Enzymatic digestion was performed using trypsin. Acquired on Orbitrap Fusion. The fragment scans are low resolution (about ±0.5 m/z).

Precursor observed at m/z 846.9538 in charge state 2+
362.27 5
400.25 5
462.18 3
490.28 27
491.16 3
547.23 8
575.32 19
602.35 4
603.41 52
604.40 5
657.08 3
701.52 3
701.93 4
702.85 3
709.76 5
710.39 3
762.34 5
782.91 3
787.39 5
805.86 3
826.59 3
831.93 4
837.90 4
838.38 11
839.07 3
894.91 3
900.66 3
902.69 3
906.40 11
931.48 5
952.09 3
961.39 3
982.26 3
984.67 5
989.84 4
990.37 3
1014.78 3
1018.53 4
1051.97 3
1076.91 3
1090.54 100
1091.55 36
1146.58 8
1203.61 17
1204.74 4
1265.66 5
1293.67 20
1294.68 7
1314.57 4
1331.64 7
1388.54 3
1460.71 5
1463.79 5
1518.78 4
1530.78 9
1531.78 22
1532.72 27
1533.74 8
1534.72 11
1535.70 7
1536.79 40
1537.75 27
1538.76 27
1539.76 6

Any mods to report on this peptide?
Yes. Present: a TMTpro tag on the N-terminus.

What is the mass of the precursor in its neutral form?
It comes to 1691.893 Da, via (m/z − 1.00728) × 2.

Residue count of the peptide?
Length: 13 residues.

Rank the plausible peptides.
[TMTpro]-GQLPSGSSQFPQR
Assignment confidence: secure, 99%

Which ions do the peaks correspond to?
400.25 -> y3; 547.23 -> y4; 762.34 -> y6; 906.40 -> y8; 1090.54 -> y10; 1203.61 -> y11; 602.35 -> y11²⁺; 1331.64 -> y12; 362.27 -> b1; 490.28 -> b2; 603.41 -> b3; 787.39 -> b5; 931.48 -> b7; 1018.53 -> b8; 1146.58 -> b9; 1293.67 -> b10; 1518.78 -> b12; 1314.57 -> y12-NH3; 826.59 -> b6-H2O; 575.32 -> a3; 1265.66 -> a10; 837.90 -> parent-H2O²⁺; 491.16 -> b2+i; 604.40 -> b3+i; 1091.55 -> y10+i; 1204.74 -> y11+i; 1294.68 -> b10+i

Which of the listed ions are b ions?
b1, b2, b3, b5, b7, b8, b9, b10 and b12.

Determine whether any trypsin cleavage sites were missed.
No.

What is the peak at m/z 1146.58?
Ion: b9. m/z: 1146.58. Corresponds to the first 9 residues (GQLPSGSSQ), charge 1+.

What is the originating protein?
Semenogelin II (A0A5F8AN13), residues 24 to 36 (not unique: other genes encoding it, 2).